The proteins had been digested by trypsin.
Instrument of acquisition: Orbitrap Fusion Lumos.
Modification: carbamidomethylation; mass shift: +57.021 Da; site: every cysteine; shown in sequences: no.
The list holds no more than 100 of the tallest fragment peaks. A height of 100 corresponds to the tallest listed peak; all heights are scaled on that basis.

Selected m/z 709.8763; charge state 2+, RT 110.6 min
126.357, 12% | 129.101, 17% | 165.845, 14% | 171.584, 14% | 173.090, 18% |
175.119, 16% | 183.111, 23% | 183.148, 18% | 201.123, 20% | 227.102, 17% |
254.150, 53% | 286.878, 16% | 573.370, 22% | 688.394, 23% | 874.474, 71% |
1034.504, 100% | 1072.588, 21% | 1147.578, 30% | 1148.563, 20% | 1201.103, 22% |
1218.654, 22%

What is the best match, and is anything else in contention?
- VTALCWDTAILR (confidence 0.99)

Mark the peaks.
175.12 [y1 +R], 573.37 [y5], 688.39 [y6 +D], 874.47 [y7 +W], 1034.50 [y8 +C], 1147.58 [y9 +L], 201.12 [b2 +VT], 183.11 [b2-H2O], 254.15 [b3-H2O], 173.09 [internal-TA]

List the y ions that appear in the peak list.
y1, y5, y6, y7, y8 and y9.

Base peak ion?
Ion y8 is the peak at m/z 1034.504: the last 8 residues (CWDTAILR), charge 1+.

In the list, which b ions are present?
b2.

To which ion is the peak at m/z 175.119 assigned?
mz=175.119; ion=y1; description=the last residue (R), charge 1+